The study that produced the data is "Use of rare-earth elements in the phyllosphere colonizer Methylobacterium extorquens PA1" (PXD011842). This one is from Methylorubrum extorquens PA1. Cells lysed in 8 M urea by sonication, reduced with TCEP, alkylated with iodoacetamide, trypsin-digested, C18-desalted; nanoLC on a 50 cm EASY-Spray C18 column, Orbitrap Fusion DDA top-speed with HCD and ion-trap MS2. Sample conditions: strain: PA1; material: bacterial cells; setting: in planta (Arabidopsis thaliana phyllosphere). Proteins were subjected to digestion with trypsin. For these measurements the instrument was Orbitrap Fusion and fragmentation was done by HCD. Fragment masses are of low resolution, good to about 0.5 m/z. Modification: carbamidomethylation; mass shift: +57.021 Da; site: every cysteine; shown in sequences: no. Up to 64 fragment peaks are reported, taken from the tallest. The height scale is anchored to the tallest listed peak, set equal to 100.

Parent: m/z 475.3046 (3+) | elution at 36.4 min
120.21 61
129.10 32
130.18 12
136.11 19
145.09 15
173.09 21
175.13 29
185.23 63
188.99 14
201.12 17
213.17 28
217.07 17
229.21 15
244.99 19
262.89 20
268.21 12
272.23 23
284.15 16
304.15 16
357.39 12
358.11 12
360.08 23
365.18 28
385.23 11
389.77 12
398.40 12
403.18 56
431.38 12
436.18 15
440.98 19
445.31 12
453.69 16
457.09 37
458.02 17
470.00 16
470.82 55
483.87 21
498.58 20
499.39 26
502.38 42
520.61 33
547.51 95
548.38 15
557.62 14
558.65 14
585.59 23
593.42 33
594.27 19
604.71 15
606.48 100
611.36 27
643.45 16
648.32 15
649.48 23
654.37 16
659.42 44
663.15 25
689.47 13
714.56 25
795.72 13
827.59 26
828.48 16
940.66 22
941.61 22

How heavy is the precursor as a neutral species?
That works out to 1422.892 Da: (m/z − 1.00728) × 3.

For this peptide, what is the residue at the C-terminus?
Arginine, written R.

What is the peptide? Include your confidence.
* VLTAVLLEKPGKR	near certain, 99%

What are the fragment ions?
mz,ion
606.48,y11++
185.23,a2
470.82,y8++
457.09,y4
520.61,y9++
175.13,y1
213.17,b2
827.59,y7
663.15,y12++
714.56,y6
585.59,y5
360.08,y3
940.66,y8
828.48,y7 13C
358.11,y6++
385.23,b4

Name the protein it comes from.
Hypoxanthine phosphoribosyltransferase (hpt, A0A2N9AQD2), residues 151 to 163.

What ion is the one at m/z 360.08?
The identity of the m/z 360.08 peak is y3: the last 3 residues (GKR), charge 1+.

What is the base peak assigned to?
m/z 606.48 is labelled y11++, which refers to the last 11 residues (TAVLLEKPGKR), charge 2+.